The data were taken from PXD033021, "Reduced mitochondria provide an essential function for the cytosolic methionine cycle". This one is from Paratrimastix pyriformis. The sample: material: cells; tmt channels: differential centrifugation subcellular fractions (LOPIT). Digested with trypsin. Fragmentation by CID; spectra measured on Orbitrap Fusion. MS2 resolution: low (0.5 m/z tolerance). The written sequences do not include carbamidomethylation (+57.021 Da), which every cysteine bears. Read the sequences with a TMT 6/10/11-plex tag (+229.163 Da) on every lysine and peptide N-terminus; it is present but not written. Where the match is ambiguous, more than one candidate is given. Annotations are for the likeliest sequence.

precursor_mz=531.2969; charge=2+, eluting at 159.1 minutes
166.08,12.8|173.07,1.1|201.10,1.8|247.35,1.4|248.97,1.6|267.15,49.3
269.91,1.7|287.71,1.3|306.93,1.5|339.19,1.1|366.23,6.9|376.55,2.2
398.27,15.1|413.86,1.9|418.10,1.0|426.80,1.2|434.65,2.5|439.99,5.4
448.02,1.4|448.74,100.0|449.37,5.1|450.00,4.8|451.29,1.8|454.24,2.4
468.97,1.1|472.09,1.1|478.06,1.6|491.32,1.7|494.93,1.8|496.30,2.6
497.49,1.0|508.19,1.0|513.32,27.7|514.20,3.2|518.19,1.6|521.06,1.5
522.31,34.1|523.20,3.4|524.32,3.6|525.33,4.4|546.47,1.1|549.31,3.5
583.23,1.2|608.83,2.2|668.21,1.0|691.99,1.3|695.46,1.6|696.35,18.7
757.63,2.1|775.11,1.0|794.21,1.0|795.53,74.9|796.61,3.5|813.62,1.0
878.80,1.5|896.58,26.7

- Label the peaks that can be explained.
  y1 166.08
y2 267.15
y3 366.23
y4 513.32
y4+i 514.20
prec-H2O²⁺ 522.31
b3 549.31
b4 696.35
b5 795.53
b5+i 796.61
b6 896.58

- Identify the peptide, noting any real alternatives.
  TFAFVTF
Assignment confidence: confident
Close rivals: n/a

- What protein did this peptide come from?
  RRM domain-containing protein (PAPYR_10497, A0ABQ8U5T6), residues 22 to 28.

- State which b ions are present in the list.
  b3, b4, b5 and b6.

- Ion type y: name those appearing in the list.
  y1, y2, y3 and y4.

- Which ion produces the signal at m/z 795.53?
  The signal at m/z 795.53 corresponds to b5, namely the first 5 residues (TFAFV), charge 1+.